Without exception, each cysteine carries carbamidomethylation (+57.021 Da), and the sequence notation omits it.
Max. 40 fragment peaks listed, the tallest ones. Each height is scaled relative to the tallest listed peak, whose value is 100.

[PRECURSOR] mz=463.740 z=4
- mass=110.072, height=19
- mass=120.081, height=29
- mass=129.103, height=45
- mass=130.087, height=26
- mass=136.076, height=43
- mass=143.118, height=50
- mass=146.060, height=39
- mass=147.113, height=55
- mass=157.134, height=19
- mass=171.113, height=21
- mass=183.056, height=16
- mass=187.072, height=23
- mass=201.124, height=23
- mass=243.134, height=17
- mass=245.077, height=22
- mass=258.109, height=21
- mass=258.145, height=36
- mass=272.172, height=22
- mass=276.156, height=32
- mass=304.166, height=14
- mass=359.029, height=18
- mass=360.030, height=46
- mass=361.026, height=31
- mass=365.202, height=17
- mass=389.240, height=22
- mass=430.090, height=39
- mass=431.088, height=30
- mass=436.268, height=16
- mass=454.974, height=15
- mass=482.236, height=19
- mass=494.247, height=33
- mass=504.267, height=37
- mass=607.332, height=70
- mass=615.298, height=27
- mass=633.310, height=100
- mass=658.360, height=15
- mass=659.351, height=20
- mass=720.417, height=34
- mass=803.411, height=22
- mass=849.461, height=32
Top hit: RAHELIEAEGIEDIEK (prob. 90%)
Chemical formula: C79H130N22O29
Calculated monoisotopic mass: 1850.9374 Da
Protein match: SAFB-like transcription modulator (SLTM, Q9NWH9)
Taxon: Homo sapiens
Matched peaks:
* 110.072 = immonium H
* 129.103 = y1-H2O
* 130.087 = y1-NH3
* 143.118 = GI-CO internal
* 147.113 = y1
* 171.113 = GI internal
* 187.072 = EG internal
* 243.134 = EL internal
* 245.077 = ED internal
* 258.109 = AEG internal
* 258.145 = y2-H2O
* 276.156 = y2
* 365.202 = b3
* 389.240 = y3
* 494.247 = b4
* 504.267 = y4
* 607.332 = b5
* 615.298 = y5-H2O
* 633.310 = y5
* 720.417 = b6
* 803.411 = y7
* 849.461 = b7

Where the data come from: Organism: Homo sapiens. Experimental condition: strain: HEK293T; material: cells; method: Q Exactive, data-dependent MS/MS. The proteins underwent trypsin digestion. These are HCD spectra.